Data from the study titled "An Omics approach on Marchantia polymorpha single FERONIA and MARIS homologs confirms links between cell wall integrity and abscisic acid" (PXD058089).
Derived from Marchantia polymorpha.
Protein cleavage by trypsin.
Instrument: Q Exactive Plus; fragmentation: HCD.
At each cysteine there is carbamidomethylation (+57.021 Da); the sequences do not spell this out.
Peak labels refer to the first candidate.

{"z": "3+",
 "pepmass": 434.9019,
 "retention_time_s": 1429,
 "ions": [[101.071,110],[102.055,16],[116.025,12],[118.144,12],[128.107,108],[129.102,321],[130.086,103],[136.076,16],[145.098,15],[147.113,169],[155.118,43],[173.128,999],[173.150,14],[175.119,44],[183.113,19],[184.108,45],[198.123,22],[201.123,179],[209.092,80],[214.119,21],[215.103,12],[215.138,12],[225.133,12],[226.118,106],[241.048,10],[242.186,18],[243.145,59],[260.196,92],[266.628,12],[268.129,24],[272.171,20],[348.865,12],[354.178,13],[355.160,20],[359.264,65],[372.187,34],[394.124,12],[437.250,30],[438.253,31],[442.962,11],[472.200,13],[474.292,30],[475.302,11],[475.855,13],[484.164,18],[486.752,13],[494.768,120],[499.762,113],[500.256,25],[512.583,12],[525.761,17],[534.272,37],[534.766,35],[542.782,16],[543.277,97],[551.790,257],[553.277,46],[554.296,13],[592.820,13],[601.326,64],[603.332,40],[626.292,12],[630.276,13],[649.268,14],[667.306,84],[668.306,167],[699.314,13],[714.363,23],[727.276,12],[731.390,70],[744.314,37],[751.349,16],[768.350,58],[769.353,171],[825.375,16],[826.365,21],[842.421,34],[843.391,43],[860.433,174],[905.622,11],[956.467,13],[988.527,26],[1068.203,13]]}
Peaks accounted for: {"101.071": "imm. Q", "102.055": "imm. E", "129.102": "y1-H2O", "130.086": "y1-NH3", "147.113": "y1", "173.128": "a2", "183.113": "b2-H2O", "201.123": "b2", "214.119": "internal-VN", "215.103": "internal-DV", "242.186": "y2-H2O", "243.145": "internal-NK", "260.196": "y2", "354.178": "internal-NKE-H2O", "359.264": "y3", "372.187": "internal-NKE", "472.200": "internal-QEDV", "474.292": "y4", "494.768": "y8++", "542.782": "y9-H2O++", "543.277": "y9-NH3++", "551.790": "y9++", "554.296": "b5-H2O", "601.326": "y10++", "603.332": "y5", "714.363": "y6-NH3", "731.390": "y6", "842.421": "y7-H2O", "860.433": "y7", "988.527": "y8"}
Best candidate: TVNKEQEDVLK
Probability: 0.99
Modifications: none
Monoisotopic mass: 1301.6827 Da
Cleavages seen: 10 of 10
Taxon: Marchantia polymorpha